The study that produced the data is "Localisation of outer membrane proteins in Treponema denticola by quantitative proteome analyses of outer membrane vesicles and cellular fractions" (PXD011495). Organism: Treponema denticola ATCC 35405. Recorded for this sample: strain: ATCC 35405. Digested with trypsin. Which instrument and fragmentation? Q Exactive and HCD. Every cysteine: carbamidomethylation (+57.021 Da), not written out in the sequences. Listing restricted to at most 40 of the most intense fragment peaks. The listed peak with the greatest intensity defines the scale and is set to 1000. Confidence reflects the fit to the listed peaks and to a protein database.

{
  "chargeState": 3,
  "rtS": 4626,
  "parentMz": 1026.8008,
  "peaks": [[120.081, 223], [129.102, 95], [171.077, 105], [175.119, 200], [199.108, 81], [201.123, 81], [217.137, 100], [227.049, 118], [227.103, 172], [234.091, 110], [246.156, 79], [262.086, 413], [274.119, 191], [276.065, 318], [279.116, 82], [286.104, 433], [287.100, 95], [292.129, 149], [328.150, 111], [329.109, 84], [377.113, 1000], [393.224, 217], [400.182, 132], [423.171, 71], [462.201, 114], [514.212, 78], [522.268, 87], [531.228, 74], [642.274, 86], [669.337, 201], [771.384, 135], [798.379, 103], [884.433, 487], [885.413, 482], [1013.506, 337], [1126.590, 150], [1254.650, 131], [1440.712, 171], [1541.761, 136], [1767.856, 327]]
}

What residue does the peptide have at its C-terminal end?
Arginine [R].

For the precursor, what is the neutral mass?
3077.381 Da = 3 × (m/z − 1.00728).

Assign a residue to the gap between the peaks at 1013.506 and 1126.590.
The step is 113.084; leucine or isoleucine (L/I) has residue mass 113.084 and matches it.

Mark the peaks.
175.119 = y1, 246.156 = y2, 393.224 = y3, 522.268 = y4, 669.337 = y5, 798.379 = y6, 885.413 = y7, 1013.506 = y8, 1126.590 = y9, 1254.650 = y10, 1440.712 = y12, 1541.761 = y13, 771.384 = y13++, 1767.856 = y15, 884.433 = y15++, 262.086 = b2, 377.113 = b3, 234.091 = a2, 199.108 = int. PE-CO, 227.103 = int. PE, 274.119 = int. GSF-H2O, 276.065 = int. CD, 279.116 = int. FM, 287.100 = int. GND, 292.129 = int. GSF, 328.150 = int. PET, 400.182 = int. LGND, 423.171 = int. GSFM, 514.212 = int. PETGE, 642.274 = int. PETGEQ, 120.081 = imm(F)

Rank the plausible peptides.
TCDIGSFMLGNDPETGEQIKSEFEFAR
Reliability: 0.99

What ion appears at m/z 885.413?
The signal at m/z 885.413 is annotated y7: the last 7 residues (SEFEFAR), charge 1+.

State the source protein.
Tryptophanase (tnaA, Q73R41), residues 380 to 406.

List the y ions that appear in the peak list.
y1, y2, y3, y4, y5, y6, y7, y8, y9, y10, y12, y13 and y15.

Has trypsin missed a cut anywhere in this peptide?
1, namely after K20.